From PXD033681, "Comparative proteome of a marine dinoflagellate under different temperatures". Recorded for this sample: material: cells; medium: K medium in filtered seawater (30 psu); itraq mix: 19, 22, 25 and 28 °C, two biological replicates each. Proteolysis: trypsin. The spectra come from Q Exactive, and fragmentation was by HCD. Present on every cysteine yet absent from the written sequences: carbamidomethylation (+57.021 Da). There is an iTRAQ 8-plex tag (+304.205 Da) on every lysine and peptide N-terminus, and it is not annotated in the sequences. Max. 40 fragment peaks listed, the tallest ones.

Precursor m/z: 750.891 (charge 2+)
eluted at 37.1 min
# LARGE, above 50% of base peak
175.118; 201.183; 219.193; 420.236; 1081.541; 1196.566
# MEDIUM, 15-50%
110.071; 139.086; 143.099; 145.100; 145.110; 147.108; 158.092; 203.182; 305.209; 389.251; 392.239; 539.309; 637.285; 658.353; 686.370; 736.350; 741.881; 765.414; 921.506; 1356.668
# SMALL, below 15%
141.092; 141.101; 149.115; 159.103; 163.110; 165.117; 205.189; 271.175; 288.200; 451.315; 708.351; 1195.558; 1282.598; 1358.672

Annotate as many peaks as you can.
175.118 [y1]; 288.200 [y2]; 765.414 [y7]; 921.506 [y9]; 1081.541 [y10]; 420.236 [b1]; 637.285 [b3]; 736.350 [b4]; 158.092 [y1-NH3]; 271.175 [y2-NH3]; 1195.558 [b9-H2O]; 392.239 [a1]; 741.881 [precursor-H2O++]; 305.209 [whole tag]

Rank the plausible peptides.
  DCGVSFATALR (prob. 99%)

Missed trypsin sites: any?
Missed sites: 0.